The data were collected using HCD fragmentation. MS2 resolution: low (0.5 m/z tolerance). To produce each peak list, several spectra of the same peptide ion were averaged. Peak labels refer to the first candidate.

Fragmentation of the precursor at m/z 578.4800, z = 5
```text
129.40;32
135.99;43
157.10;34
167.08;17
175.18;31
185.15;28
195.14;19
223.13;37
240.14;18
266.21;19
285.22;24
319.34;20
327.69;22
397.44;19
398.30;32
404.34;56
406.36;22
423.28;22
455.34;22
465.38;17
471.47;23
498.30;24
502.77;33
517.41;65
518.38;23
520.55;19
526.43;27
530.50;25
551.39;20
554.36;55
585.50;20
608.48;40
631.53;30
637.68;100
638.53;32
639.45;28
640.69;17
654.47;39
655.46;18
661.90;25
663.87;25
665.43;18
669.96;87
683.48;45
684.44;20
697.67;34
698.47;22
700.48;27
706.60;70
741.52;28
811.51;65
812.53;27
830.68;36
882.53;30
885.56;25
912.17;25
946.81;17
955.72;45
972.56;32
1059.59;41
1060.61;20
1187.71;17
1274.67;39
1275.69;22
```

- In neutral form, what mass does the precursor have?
  Evaluating 5 × (m/z − 1.00728) gives 2887.364 Da.

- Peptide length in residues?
  26 amino acid residues.

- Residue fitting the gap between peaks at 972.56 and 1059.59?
  For a gap of 87.03, the match is serine (S), with residue mass 87.03.

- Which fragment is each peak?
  {"175.18": "y1+", "404.34": "y3+", "517.41": "y4+", "654.47": "y5+", "327.69": "y5++", "741.52": "y6+", "885.56": "y8+", "972.56": "y9+", "1059.59": "y10+", "530.50": "y10++", "1187.71": "y11+", "1274.67": "y12+", "706.60": "y13++", "471.47": "y13+++", "520.55": "y14+++", "830.68": "y15++", "912.17": "y16++", "608.48": "y16+++", "955.72": "y17++", "637.68": "y17+++", "669.96": "y18+++", "398.30": "b3+", "455.34": "b4+", "554.36": "b5+", "683.48": "b6+", "811.51": "b7+", "406.36": "b7++", "882.53": "b8+", "157.10": "y1-H2O+", "285.22": "y2-H2O+", "665.43": "b6-H2O+", "526.43": "a5+", "135.99": "immonium Y", "518.38": "y4+ iso1", "684.44": "b6+ iso1", "812.53": "b7+ iso1", "1060.61": "y10+ iso1", "1275.69": "y12+ iso1"}

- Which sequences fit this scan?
  FLHGVEQAPSYTFHSQSSGSSHLTQR, probability 99%

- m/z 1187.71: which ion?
  Identity of m/z 1187.71: y11+ - the last 11 residues (QSSGSSHLTQR), charge 1+.

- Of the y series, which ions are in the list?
  y1, y3, y4, y5, y6, y8, y9, y10, y11, y12, y13, y14, y15, y16, y17 and y18.